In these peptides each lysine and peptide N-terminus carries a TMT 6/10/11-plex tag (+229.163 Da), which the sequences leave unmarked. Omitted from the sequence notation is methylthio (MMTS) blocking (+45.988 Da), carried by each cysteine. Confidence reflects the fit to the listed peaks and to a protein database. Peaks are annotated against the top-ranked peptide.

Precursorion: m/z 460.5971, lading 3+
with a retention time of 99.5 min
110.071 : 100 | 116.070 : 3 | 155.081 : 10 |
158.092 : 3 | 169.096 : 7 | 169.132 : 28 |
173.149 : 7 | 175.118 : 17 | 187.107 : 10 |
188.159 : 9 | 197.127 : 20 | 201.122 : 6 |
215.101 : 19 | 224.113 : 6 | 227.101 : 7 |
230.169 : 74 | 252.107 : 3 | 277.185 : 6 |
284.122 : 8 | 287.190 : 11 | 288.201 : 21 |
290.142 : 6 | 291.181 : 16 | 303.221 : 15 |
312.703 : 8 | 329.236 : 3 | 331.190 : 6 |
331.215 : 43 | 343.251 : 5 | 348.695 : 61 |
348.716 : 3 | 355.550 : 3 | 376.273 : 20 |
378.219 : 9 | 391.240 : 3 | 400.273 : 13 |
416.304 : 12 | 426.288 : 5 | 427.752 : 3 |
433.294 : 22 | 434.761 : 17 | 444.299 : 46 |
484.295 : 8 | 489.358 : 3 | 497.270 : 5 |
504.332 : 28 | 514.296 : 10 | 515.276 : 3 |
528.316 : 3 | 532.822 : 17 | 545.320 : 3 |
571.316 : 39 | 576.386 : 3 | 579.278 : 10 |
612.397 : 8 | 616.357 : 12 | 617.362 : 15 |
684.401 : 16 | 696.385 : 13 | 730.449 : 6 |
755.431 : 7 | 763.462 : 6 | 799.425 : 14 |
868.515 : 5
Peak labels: 110.071 imm H; 155.081 internal-GP; 158.092 y1-NH3; 175.118 y1; 227.101 internal-PE; 230.169 cleaved tag; 284.122 internal-GPE; 288.201 y2; 291.181 b3++; 303.221 a1; 331.215 b1; 348.695 b4++; 416.304 a2; 426.288 b2-H2O; 444.299 b2; 497.270 y4-NH3; 514.296 y4; 571.316 y5; 684.401 y6; 696.385 b4; 799.425 y7
Top hit: TLHDIGPEIR
How sure: 99%
Modifications: only the fixed ones
Elemental formula: C58[13C]4H103N16[15N]O18
Calculated mass: 1378.7772 Da
Intensity explained: 58%
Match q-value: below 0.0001
Order taken from the database: P7-E8

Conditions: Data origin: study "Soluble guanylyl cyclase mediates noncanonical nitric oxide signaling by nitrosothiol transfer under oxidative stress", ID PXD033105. Species listed for the study: Mus musculus and Rattus norvegicus. Peptides were produced with trypsin as the protease. Measurements were performed with Q Exactive HF as the instrument.